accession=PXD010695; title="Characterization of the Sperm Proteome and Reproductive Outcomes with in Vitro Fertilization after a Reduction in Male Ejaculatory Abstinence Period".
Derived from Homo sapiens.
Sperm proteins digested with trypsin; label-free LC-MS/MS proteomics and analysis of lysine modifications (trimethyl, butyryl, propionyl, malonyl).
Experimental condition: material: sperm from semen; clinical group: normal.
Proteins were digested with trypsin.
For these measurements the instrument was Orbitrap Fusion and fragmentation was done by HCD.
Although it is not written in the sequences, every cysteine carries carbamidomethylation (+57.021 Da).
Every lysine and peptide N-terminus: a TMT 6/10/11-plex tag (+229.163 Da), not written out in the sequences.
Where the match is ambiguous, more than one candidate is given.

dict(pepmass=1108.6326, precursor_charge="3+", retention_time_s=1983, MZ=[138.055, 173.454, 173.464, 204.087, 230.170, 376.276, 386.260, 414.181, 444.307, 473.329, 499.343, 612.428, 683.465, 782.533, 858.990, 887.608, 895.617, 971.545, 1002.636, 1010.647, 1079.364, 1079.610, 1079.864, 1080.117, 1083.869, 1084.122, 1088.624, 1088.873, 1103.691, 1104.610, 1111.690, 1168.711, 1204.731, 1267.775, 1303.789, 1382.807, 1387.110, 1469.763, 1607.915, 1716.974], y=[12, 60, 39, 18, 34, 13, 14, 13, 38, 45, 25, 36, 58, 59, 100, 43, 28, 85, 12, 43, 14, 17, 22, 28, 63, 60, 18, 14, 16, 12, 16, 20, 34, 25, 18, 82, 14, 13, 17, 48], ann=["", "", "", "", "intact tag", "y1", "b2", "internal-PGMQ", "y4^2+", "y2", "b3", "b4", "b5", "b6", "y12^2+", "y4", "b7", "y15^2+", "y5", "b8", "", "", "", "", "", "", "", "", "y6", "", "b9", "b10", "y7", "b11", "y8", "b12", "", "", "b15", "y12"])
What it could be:
1) GVLIAVLDTGVDPGAPGMQVTTDGKPK [99%]
Elemental formula: C139[13C]12H254N33[15N]3O44S
Monoisotopic mass: 3322.8779 Da
Mass error: -0.6 ppm
Share of listed intensity explained: 70%
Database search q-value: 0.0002
Organism: Homo sapiens
Stretches of unproven order: G1-V2, P13-A15, P16-Q19, G24-K25